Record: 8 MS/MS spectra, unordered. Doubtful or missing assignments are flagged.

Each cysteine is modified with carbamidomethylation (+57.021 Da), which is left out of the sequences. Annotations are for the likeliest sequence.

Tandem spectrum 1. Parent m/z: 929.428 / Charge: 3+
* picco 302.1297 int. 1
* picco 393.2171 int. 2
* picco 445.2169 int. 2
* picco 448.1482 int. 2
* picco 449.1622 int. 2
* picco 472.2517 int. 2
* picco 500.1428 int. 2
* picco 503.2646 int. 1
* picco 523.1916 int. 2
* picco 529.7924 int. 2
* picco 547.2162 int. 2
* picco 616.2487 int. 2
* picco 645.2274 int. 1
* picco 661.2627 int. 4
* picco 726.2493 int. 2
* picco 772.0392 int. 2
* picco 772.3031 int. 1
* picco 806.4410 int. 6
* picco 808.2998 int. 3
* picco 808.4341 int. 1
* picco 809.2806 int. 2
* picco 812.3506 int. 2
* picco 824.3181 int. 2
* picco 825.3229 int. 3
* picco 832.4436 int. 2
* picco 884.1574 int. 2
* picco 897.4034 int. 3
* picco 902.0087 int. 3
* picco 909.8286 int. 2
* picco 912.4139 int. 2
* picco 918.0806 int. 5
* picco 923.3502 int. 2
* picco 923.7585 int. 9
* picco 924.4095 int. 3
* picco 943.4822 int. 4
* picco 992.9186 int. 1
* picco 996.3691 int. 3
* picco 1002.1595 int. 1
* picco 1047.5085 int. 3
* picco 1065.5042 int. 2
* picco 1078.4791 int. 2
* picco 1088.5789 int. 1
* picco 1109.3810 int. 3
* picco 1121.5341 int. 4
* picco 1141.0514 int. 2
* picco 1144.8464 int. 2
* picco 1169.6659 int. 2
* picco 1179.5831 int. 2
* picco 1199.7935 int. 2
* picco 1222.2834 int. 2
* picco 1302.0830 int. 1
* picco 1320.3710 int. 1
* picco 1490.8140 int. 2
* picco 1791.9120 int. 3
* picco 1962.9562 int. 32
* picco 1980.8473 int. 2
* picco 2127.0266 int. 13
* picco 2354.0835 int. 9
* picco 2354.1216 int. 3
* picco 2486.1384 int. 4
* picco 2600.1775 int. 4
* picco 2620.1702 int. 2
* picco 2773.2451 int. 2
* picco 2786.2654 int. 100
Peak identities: 806.4410 = y(7), 943.4822 = y(8) +H, 472.2517 = y(8)++, 1169.6659 = y(10) +LL, 1490.8140 = y(13) +AYS, 1962.9562 = y(18), 2354.1216 = y(21) +NNY, 2600.1775 = y(23) +DM, 302.1297 = b(3) +VSD, 547.2162 = b(5) +MN, 661.2627 = b(6) +N, 824.3181 = b(7) +Y, 996.3691 = b(9) +GD, 1980.8473 = b(18), 923.7585 = prec-NH3+++, 2786.2654 = prec, 448.1482 = int SDMN
Best candidate: VSDMNNYGDEGNAYSLLHPSIFSQK
Est. probability: 0.90
Molecular formula: C121H180N32O42S
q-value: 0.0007
Species: Mus musculus

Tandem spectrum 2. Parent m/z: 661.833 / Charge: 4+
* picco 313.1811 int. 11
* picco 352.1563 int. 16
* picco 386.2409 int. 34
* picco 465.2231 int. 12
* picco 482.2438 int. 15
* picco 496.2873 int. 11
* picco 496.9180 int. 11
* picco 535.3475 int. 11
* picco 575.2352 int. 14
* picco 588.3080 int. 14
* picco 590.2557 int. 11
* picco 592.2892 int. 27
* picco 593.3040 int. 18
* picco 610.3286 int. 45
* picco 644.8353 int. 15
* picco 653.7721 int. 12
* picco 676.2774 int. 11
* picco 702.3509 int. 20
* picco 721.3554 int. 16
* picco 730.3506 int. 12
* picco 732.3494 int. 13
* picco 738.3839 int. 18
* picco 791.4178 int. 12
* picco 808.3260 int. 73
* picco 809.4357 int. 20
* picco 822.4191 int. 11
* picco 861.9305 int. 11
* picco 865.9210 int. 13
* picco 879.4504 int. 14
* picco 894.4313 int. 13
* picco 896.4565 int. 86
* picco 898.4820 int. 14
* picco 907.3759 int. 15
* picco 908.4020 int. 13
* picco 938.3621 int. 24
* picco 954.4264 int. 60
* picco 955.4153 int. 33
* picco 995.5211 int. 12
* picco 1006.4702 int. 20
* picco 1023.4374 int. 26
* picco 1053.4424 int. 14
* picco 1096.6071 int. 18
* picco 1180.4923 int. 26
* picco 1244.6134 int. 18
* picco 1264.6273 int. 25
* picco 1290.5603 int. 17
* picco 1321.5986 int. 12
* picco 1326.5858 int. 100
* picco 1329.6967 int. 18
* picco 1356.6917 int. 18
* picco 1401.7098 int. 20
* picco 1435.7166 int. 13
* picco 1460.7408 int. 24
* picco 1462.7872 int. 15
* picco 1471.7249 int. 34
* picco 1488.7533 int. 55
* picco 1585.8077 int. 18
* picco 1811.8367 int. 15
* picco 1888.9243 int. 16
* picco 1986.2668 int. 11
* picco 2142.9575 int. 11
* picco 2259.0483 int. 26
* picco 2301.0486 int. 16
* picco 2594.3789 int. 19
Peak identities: 386.2409 = y(4), 610.3286 = y(6) +SH, 738.3839 = y(7) +Q, 809.4357 = y(8) +A, 896.4565 = y(9) +S, 894.4313 = y(17)++, 592.2892 = b(5), 1401.7098 = b(12), 1488.7533 = b(13) +S, 496.9180 = b(13)+++, 1585.8077 = b(14) +P, 2259.0483 = b(20), 593.3040 = y(6)-NH3, 721.3554 = y(7)-NH3, 791.4178 = y(8)-H2O, 1471.7249 = b(13)-NH3, 865.9210 = b(15)-H2O++, 1888.9243 = b(17)-H2O, 1460.7408 = a(13)
Best candidate: [-17.0265]-QIHMVHKPGLYNSPYSAQSHPAAK
Est. probability: 0.90
Molecular formula: C119H178N34O33S
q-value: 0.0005
Species: Mus musculus

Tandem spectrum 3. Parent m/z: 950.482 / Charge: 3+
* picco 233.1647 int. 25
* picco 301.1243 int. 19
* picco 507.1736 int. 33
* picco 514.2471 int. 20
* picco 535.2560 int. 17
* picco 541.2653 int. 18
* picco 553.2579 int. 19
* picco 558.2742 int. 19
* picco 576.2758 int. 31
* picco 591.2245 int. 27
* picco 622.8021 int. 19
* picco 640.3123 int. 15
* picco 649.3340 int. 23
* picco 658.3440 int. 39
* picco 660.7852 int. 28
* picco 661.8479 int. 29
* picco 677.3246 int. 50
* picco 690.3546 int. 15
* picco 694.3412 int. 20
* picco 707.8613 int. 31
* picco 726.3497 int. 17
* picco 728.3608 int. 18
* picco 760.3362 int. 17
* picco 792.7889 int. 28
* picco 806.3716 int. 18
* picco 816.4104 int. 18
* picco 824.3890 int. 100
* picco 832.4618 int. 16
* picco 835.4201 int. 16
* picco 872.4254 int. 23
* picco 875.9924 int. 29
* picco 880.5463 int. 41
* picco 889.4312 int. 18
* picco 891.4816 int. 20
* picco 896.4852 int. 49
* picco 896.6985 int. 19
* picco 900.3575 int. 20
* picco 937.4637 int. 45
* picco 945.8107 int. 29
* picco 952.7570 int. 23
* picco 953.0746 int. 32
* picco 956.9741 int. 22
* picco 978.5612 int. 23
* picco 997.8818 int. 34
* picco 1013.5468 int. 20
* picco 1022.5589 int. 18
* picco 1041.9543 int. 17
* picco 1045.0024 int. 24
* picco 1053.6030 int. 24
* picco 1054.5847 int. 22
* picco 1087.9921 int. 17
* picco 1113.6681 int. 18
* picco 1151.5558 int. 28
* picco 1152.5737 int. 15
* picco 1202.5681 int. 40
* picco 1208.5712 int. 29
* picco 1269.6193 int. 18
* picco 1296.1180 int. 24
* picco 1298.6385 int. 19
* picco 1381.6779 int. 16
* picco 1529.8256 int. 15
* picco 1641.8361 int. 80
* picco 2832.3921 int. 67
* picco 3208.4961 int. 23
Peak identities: 576.2758 = y(6), 677.3246 = y(7) +T, 824.3890 = y(8) +F, 937.4637 = y(9) +L, 1151.5558 = y(11) +DV, 1208.5712 = y(12) +G, 889.4312 = b(8), 1202.5681 = b(11) +PES, 1641.8361 = b(15), 806.3716 = y(8)-H2O, 728.3608 = b(6)-NH3, 872.4254 = b(8)-NH3, 1298.6385 = b(12)-NH3, 233.1647 = a(2)
Best candidate: LFENQLSGPESIVNIGDVLFTGTADGR
Est. probability: 0.90
Molecular formula: C125H197N33O43
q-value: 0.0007
Species: Mus musculus

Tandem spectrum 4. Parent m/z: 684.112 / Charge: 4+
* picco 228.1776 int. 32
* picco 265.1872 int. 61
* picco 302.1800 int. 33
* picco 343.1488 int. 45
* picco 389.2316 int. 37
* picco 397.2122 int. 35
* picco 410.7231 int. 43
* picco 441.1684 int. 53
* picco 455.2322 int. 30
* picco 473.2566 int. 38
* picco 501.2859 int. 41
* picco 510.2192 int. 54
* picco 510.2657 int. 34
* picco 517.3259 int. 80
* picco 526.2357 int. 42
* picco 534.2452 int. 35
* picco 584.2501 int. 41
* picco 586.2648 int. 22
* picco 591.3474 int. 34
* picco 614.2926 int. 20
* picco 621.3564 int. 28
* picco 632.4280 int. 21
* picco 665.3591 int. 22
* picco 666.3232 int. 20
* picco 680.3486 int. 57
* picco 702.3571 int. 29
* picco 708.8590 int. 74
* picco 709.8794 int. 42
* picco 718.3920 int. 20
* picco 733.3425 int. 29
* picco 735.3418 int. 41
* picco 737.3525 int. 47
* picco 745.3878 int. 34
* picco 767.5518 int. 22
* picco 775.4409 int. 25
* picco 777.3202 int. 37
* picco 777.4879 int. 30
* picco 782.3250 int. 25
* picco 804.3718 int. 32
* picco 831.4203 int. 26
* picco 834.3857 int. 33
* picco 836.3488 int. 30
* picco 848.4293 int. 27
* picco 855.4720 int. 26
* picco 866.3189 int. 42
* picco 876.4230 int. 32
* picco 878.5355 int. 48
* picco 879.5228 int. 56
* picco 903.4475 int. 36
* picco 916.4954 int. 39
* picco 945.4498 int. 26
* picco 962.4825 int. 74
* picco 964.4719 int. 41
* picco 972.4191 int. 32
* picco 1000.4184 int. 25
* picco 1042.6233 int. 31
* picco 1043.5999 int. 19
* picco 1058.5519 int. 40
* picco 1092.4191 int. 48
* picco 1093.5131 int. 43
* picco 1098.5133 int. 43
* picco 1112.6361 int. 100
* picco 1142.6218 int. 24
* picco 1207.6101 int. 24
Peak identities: 777.4879 = y(6), 878.5355 = y(7) +T, 1112.6361 = y(9) +AY, 962.4825 = b(8), 1093.5131 = b(9) +M, 945.4498 = b(8)-NH3, 680.3486 = b(12)-NH3++, 708.8590 = b(13)-NH3++
Best candidate: NMLDKVNFMIIGGGMAYTFLKELK
Est. probability: 0.90
Molecular formula: C125H201N29O33S3
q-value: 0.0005
Species: Mus musculus

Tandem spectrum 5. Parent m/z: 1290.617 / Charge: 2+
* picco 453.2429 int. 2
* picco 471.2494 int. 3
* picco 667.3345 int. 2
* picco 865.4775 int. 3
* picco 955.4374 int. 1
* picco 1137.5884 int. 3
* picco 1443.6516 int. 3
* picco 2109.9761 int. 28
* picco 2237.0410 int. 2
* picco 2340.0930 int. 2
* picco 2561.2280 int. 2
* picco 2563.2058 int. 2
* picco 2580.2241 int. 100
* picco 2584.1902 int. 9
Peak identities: 955.4374 = y(8), 1443.6516 = y(12), 2109.9761 = y(19), 471.2494 = b(4), 865.4775 = b(8), 1137.5884 = b(11) +SGQ, 453.2429 = b(4)-H2O, 2580.2241 = prec
Best candidate: LQTQPPSLSGQPPMYSGTLDCFR
Est. probability: 0.60
Not ruled out: something unlisted - 0.40

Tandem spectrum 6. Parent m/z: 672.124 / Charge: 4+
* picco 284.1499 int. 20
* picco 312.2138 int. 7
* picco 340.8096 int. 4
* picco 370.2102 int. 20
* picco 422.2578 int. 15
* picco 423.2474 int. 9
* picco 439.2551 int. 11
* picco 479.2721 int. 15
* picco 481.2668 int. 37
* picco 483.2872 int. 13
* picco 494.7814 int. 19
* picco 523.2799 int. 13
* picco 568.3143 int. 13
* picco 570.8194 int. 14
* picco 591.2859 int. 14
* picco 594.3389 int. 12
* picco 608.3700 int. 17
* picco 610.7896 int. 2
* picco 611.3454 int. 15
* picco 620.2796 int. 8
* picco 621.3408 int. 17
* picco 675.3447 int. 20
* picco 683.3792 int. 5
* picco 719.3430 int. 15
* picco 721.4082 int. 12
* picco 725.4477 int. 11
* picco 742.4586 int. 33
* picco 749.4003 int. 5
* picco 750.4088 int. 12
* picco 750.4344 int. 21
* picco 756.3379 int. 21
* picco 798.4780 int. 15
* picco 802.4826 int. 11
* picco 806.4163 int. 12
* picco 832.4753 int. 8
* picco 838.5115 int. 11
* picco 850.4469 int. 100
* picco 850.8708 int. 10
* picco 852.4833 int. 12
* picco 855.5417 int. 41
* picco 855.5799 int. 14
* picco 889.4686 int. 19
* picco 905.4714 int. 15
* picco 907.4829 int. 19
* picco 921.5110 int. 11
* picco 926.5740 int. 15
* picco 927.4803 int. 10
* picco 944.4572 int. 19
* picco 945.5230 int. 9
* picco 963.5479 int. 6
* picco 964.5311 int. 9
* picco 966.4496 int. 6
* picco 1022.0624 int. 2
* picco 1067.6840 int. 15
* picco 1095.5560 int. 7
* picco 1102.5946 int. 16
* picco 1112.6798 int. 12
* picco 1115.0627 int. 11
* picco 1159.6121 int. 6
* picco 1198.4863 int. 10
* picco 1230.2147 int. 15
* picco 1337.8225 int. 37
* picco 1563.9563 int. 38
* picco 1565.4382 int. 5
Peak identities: 742.4586 = y(7), 855.5417 = y(8) +L, 926.5740 = y(9) +A, 1337.8225 = y(13), 370.2102 = b(4), 749.4003 = b(7) +HLE, 850.4469 = b(8) +T, 838.5115 = y(8)-NH3, 945.5230 = b(9)-H2O, 907.4829 = b(17)-NH3++
Best candidate: IAANHLETLCPQIINAALALASRPK
Est. probability: 0.90
Molecular formula: C118H201N35O34S
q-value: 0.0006
Species: Mus musculus

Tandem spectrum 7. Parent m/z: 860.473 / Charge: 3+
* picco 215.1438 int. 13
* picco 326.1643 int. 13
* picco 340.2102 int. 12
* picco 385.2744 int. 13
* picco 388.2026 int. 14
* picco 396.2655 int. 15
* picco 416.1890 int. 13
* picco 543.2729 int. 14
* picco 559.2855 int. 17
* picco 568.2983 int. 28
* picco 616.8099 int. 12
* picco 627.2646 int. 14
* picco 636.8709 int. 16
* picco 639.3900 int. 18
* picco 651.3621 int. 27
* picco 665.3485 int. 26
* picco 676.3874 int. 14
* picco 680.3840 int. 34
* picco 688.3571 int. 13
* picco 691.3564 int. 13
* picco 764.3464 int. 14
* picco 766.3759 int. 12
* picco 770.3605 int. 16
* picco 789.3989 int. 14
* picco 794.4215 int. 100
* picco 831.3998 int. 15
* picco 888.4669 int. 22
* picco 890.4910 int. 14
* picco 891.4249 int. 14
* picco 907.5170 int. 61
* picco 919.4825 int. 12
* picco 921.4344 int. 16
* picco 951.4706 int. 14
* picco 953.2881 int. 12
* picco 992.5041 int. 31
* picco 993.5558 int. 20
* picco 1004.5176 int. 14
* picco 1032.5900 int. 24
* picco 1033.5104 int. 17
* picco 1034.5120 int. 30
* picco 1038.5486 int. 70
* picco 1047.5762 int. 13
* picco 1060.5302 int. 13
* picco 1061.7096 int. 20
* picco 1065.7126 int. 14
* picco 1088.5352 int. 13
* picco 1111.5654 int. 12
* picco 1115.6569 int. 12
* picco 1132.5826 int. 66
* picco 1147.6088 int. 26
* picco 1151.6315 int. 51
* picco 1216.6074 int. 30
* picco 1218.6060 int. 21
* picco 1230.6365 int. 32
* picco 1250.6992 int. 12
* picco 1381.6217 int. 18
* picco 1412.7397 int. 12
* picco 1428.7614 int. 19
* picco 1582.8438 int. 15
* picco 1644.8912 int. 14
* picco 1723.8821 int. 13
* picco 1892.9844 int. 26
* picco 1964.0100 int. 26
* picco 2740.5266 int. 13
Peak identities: 680.3840 = y(6), 794.4215 = y(7) +N, 907.5170 = y(8) +L, 1038.5486 = y(9) +M, 1151.6315 = y(10) +L, 1250.6992 = y(11) +V, 1047.5762 = y(19)++, 543.2729 = b(5), 921.4344 = b(8) +SYQ, 1034.5120 = b(9) +L, 1230.6365 = b(11) +PV, 665.3485 = b(12)++ +V, 1428.7614 = b(13) +V, 890.4910 = y(8)-NH3, 639.3900 = int PVVVLM
Best candidate: LKEDGSYQLPVVVLMLNLPHASR
Est. probability: 0.99
Molecular formula: C116H191N31O33S
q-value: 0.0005
Species: Mus musculus

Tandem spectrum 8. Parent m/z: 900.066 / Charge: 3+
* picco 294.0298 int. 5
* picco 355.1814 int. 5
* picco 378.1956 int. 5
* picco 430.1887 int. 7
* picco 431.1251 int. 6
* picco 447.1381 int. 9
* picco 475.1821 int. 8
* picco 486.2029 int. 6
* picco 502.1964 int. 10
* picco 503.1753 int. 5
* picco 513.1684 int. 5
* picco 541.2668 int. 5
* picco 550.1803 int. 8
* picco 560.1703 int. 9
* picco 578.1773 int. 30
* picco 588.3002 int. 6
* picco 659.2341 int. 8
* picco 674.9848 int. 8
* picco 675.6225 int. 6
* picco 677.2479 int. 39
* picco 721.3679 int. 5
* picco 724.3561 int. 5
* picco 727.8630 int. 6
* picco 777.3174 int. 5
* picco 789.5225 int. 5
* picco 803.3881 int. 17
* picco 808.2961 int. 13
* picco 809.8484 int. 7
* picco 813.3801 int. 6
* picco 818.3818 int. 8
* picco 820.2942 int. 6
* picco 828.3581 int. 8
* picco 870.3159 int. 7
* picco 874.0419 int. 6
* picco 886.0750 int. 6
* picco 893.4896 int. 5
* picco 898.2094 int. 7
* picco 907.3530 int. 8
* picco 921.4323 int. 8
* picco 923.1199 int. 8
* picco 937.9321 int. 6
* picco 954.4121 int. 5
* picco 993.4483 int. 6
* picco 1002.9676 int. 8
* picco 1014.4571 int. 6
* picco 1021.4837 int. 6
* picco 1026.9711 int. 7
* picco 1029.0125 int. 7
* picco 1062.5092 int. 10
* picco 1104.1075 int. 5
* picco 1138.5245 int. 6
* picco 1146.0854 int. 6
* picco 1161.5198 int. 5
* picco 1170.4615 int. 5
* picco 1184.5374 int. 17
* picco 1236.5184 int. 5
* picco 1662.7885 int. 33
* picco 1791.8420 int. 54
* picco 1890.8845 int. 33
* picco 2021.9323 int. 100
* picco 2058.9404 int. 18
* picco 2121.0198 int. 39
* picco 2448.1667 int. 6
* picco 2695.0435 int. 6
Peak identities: 724.3561 = y(13)++, 803.3881 = y(15)++ +SA, 1662.7885 = y(16) +G, 1791.8420 = y(17) +E, 1890.8845 = y(18) +V, 2021.9323 = y(19) +M, 2121.0198 = y(20) +V, 447.1381 = b(4), 578.1773 = b(5) +M, 677.2479 = b(6) +V, 808.2961 = b(7) +M, 907.3530 = b(8) +V, 1161.5198 = b(22)++, 430.1887 = y(7)-NH3++, 1002.9676 = y(19)-NH3++, 560.1703 = b(5)-H2O, 659.2341 = b(6)-H2O, 550.1803 = a(5)
Best candidate: DSEDMVMVEGSAGTIQATHNFTSDR
Est. probability: 0.90
Molecular formula: C109H172N32O44S2
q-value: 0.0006
Species: Mus musculus

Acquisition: Material from Mus musculus was analysed. Digestion of the proteins employed trypsin. Which instrument? timsTOF Pro. The peak lists were processed by MaxQuant, which moves fragments of known charge to their 1+ m/z.